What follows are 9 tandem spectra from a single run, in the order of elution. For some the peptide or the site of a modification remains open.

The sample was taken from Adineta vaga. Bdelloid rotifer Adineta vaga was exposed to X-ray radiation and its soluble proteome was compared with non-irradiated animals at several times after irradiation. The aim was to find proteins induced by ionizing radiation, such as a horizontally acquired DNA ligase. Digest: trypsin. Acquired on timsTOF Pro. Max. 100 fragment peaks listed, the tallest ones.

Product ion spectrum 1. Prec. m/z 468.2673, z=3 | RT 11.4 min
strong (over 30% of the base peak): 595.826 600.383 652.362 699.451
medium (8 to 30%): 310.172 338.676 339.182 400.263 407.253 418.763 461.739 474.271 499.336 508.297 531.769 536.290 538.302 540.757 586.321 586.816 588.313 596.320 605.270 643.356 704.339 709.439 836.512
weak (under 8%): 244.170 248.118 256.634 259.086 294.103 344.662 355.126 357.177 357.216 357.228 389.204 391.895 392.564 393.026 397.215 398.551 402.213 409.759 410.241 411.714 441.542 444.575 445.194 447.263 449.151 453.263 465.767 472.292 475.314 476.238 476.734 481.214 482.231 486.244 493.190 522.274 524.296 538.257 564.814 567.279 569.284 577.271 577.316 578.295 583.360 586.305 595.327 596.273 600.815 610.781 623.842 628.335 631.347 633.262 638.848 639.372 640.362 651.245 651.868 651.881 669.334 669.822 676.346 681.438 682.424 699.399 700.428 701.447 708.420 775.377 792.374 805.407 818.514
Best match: VLNEQ[Ammonia-loss]HVTVRPK
Match confidence: weak
Lower-ranked matches: VLN[Ammonia-loss]EQHVTVRPK, very weak
The fragments leave the site open.
Labelled peaks (top candidate):
ion	m/z
y2 +PK	244.17
y3 +R	400.26
y4 +V	499.34
y5 +T	600.38
y6 +V	699.45
y7 +H	836.51
y7(2+)	418.76
y8(2+) +Q[Ammonia-loss]	474.27
y10(2+) +NE	595.83
y11(2+) +L	652.36
b5	567.28
b6 +H	704.34
b7(2+) +V	402.21
y5-NH3	583.36
y6-H2O	681.44
y6-NH3	682.42
y7-H2O	818.51
y7-H2O(2+)	409.76
y7-NH3(2+)	410.24
y8-NH3(2+)	465.77
y10-H2O(2+)	586.82
y11-H2O(2+)	643.36
b3-NH3	310.17
a6	676.35
int(NEQ[Ammonia-loss])	355.13
int(LNE)	357.18
int(TVR)	357.23

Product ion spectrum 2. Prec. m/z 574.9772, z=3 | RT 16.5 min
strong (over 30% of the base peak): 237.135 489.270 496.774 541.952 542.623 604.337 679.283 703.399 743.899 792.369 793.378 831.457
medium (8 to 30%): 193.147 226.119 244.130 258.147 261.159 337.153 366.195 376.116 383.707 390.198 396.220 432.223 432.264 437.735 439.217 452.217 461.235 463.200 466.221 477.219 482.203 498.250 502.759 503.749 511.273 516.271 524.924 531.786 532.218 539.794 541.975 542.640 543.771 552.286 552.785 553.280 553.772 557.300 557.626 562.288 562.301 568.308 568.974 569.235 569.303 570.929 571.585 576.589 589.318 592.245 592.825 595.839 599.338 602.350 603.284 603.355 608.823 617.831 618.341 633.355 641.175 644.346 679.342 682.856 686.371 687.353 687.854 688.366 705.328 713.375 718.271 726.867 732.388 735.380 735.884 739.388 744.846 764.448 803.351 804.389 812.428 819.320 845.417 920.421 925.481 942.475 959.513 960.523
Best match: VHLDK[Carbamidomethyl]NQQTLVENK
Match confidence: moderate
Lower-ranked matches: nothing close
Labelled peaks:
ion	m/z
y2 +NK	261.16
y3 +E	390.20
y4 +V	489.27
y5 +L	602.35
y6 +T	703.40
y7 +Q	831.46
y8 +Q	959.51
y11(2+) +DK[Carbamidomethyl]N	687.35
y12(2+) +L	743.90
y13(2+) +H	812.43
y13(3+)	541.95
b2 +VH	237.14
b10(2+)	617.83
y2-NH3	244.13
y6-NH3	686.37
y8-NH3	942.48
y12-NH3(2+)	735.38
b7-H2O(2+)	437.74
b9-H2O(2+)	552.29
b10-H2O(2+)	608.82
precursor-H2O(3+)	568.97
precursor-NH3(3+)	569.30
b9-H2O(2+) M+1	552.79
y11(2+) M+1	687.85
y12-NH3(2+) M+1	735.88

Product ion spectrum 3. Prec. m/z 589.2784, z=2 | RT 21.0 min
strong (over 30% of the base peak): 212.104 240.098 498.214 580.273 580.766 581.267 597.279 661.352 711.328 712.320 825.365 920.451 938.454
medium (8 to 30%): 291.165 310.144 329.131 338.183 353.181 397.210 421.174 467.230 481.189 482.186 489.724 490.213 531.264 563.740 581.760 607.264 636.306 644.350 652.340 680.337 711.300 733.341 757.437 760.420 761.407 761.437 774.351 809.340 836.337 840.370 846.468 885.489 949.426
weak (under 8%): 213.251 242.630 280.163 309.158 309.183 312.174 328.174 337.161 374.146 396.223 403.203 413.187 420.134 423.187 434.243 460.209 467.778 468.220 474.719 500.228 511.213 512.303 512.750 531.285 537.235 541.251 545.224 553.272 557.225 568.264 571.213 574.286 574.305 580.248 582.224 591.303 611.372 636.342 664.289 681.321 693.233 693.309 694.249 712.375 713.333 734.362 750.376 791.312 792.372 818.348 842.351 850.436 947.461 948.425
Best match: QE[Dehydrated]LNNVC[Carbamidomethyl]YR
Match confidence: strong
Lower-ranked matches: nothing close
Labelled peaks:
ion	m/z
y2 +YR	338.18
y3 +C[Carbamidomethyl]	498.21
y4 +V	597.28
y5 +N	711.33
y6 +N	825.37
y6(2+)	413.19
y7 +L	938.45
b2 +QE[Dehydrated]	240.10
b3 +L	353.18
b4 +N	467.23
b5 +N	581.27
b6 +V	680.34
b7 +C[Carbamidomethyl]	840.37
y3-NH3	481.19
y4-NH3	580.25
a2	212.10
a5	553.27
a6	652.34
precursor-H2O(2+)	580.27
precursor-NH3(2+)	580.77

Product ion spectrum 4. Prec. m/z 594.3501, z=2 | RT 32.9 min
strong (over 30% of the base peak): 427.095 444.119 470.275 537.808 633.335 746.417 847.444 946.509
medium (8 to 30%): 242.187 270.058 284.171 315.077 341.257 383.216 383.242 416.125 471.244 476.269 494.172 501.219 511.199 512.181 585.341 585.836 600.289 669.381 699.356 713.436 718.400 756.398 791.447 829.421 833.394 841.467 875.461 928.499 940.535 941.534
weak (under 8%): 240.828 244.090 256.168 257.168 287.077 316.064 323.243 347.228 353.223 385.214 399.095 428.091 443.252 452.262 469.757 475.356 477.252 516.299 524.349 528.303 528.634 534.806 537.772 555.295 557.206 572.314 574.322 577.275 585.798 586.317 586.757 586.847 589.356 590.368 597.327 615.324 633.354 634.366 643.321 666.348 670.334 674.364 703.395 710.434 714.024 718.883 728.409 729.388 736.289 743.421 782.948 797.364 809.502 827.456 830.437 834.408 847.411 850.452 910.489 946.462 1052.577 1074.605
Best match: LKVEEVE[Methyl]VTK
Match confidence: weak
Lower-ranked matches: LKVEE[Methyl]VEVTK, very weak
The fragments leave the site open.
Labelled peaks (top candidate):
ion	m/z
y3 +VTK	347.23
y5 +VE[Methyl]	589.36
y6 +E	718.40
y7 +E	847.44
y8 +V	946.51
y9 +K	1074.61
y9(2+)	537.81
b2 +LK	242.19
b3 +V	341.26
b7	841.47
b8 +V	940.54
y8-H2O	928.50
b3-H2O	323.24
precursor-H2O(2+)	585.34
precursor-NH3(2+)	585.84
int(VE[Methyl]VT)	443.25
int(EVE[Methyl]V)	471.24
int(EEVE[Methyl])	501.22

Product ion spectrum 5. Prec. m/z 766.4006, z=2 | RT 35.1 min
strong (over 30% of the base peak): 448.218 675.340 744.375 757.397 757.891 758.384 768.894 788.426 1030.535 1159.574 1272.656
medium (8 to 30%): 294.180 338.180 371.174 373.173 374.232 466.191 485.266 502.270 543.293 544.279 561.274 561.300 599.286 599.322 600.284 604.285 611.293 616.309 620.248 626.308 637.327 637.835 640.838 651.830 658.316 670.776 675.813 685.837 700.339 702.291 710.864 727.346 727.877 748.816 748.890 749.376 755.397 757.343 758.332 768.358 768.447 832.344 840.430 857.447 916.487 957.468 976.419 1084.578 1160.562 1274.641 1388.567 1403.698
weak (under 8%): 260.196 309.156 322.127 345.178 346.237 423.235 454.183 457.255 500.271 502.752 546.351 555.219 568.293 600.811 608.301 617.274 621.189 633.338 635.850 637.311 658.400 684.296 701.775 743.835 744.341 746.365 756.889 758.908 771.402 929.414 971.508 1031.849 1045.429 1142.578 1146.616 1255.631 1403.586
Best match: unidentified

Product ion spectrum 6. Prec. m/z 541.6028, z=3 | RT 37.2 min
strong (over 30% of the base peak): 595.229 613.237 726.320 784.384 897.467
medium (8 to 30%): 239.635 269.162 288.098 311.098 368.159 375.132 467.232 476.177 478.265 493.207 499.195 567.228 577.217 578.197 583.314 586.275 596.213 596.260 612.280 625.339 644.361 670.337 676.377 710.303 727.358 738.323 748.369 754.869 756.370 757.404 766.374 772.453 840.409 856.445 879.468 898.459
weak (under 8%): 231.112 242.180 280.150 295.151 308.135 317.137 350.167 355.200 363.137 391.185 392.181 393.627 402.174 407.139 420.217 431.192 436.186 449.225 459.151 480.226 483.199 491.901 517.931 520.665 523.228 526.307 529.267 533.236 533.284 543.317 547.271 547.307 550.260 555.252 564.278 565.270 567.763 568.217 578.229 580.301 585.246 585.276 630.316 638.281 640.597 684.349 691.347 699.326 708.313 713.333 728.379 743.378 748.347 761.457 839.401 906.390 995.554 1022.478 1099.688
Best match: NN[Ammonia-loss]YTHILGGSSTFTK
Match confidence: weak
Lower-ranked matches: N[Ammonia-loss]NYTHILGGSSTFTK, very weak
The fragments leave the site open.
Labelled peaks (top candidate):
ion	m/z
y5	583.31
y6 +S	670.34
y7 +G	727.36
y8 +G	784.38
y9 +L	897.47
y14(2+)	754.87
b3 +NN[Ammonia-loss]Y	375.13
b4 +T	476.18
b5 +H	613.24
b6 +I	726.32
b7 +L	839.40
y4-H2O	478.27
y4-H2O(2+)	239.64
y8-H2O	766.37
y9-H2O	879.47
b4-NH3	459.15
b5-H2O	595.23
b5-NH3	596.21
b6-H2O	708.31
b10-H2O	1022.48
b11-H2O(2+)	555.25
int(YTH)	402.17
int(N[Ammonia-loss]YTH)	499.20

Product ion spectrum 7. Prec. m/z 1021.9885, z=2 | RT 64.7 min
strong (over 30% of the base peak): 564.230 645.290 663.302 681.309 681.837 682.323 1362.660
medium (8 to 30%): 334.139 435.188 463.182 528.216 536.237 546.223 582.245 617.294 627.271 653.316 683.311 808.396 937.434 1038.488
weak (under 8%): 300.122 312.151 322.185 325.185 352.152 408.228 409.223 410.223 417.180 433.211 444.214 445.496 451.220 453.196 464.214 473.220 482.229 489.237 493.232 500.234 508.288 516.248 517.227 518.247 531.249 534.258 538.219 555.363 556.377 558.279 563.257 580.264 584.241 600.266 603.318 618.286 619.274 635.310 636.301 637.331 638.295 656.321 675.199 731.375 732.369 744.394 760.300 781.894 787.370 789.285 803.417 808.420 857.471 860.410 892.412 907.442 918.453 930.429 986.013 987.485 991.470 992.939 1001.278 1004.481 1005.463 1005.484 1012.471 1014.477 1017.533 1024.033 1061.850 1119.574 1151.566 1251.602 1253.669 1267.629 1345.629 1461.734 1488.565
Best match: no peptide assigned

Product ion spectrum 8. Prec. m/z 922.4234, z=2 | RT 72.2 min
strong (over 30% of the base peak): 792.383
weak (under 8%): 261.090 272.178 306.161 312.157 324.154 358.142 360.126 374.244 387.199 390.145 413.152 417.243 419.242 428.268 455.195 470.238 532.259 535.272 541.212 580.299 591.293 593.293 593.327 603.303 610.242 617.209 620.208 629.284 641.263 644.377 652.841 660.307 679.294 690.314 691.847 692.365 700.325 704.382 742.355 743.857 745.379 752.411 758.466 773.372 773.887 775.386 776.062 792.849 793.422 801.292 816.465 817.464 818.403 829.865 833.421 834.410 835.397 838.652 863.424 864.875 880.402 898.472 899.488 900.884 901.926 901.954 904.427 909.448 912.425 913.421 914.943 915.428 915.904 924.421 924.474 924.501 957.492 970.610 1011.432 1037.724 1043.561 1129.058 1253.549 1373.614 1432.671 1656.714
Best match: unknown

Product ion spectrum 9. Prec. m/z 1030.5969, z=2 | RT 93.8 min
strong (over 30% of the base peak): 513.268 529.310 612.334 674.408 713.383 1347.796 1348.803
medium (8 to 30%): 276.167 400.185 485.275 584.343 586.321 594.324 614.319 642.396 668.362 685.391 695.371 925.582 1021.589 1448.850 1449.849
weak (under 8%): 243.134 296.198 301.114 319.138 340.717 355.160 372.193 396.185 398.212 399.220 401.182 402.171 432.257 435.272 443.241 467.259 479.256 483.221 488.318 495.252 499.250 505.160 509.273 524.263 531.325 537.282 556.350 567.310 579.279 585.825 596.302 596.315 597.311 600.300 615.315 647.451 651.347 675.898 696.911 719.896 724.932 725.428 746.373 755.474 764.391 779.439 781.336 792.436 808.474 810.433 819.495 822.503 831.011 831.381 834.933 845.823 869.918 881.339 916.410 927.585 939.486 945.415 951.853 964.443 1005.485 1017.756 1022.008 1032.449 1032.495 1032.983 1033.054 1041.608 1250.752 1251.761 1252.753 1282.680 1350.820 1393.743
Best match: [Carbamidomethyl]-GGVEIVTPPLDGLILPGVTR
Match confidence: very weak
Lower-ranked matches: [Carbamidomethyl]-GGVELVTPPLDGLILPGVTR, very weak; GGVE[Carbamidomethyl]IVTPPLDGLILPGVTR, very weak
Labelled peaks (top candidate):
ion	m/z
y2 +TR	276.17
y4 +GV	432.26
y5 +P	529.31
y6 +L	642.40
y7 +I	755.47
y9 +GL	925.58
y12 +PLD	1250.75
y13 +P	1347.80
y13(2+)	674.41
y14 +T	1448.85
y14(2+)	724.93
y16(2+) +IV	831.01
b4	400.19
b5 +I	513.27
b6 +V	612.33
b7 +T	713.38
b8 +P	810.43
y16-NH3(2+)	822.50
b5-H2O	495.25
b6-H2O	594.32
b7-H2O	695.37
b8-H2O	792.44
a5	485.28
a6	584.34
a7	685.39
precursor-H2O(2+)	1021.59
int(EI)	243.13
y14(2+) M+1	725.43
y12 M+1	1251.76
y13 M+1	1348.80
y14 M+1	1449.85